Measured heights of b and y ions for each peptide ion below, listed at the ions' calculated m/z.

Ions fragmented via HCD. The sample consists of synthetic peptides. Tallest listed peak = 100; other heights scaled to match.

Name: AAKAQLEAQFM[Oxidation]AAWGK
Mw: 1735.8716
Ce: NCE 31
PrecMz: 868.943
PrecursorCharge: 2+
147.113 14 <y1>
204.134 67 <y2>
271.176 26 <b3>
342.214 100 <b4>
390.214 94 <y3>
461.251 32 <y4>
470.272 42 <b5>
532.288 37 <y5>
583.356 45 <b6>
679.323 12 <y6>
712.399 16 <b7>
797.906 33 <y14²⁺>
826.392 28 <y7>
911.495 9 <b9>
954.450 11 <y8>
1025.487 52 <y9>
1154.530 46 <y10>
1267.614 32 <y11>
1395.673 14 <y12>
1466.710 37 <y13>
//

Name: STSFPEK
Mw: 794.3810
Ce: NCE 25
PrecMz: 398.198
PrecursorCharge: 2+
147.113 13 <y1>
189.087 35 <b2>
260.642 1 <y4²⁺>
276.119 1 <b3>
276.155 4 <y2>
304.158 1 <y5²⁺>
354.682 5 <y6²⁺>
373.208 97 <y3>
423.187 1 <b4>
520.277 22 <y4>
607.309 100 <y5>
708.356 11 <y6>
//

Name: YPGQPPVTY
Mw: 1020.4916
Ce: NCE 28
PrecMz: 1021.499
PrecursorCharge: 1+
182.081 1 <y1>
261.123 1 <b2>
318.145 1 <b3>
382.197 1 <y3>
446.203 8 <b4>
479.250 3 <y4>
543.256 3 <b5>
576.303 100 <y5>
640.309 1 <b6>
704.361 1 <y6>
739.377 5 <b7>
761.383 1 <y7>
840.425 3 <b8>
858.436 3 <y8>
//

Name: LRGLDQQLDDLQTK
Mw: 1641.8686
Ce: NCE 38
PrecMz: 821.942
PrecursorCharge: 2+
147.113 17 <y1>
248.160 35 <y2>
270.192 7 <b2>
327.214 2 <b3>
376.219 6 <y3>
406.225 7 <b7²⁺>
462.767 3 <b8²⁺>
489.303 10 <y4>
520.280 4 <b9²⁺>
555.325 64 <b5>
577.794 6 <b10²⁺>
604.330 6 <y5>
683.383 16 <b6>
719.357 4 <y6>
748.889 1 <b13²⁺>
811.442 25 <b7>
832.441 2 <y7>
924.526 8 <b8>
960.500 1 <y8>
1039.553 28 <b9>
1088.558 1 <y9>
1154.580 100 <b10>
1203.585 1 <y10>
1267.664 15 <b11>
1373.691 1 <y12>
1395.723 9 <b12>
1496.770 1 <b13>
//

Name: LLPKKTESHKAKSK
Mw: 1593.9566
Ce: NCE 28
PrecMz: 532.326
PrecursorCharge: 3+
147.113 2 <y1>
227.175 17 <b2>
234.145 3 <y2>
393.235 5 <y7²⁺>
517.803 3 <b9²⁺>
572.328 7 <y10²⁺>
636.375 5 <y11²⁺>
684.902 100 <y12²⁺>
//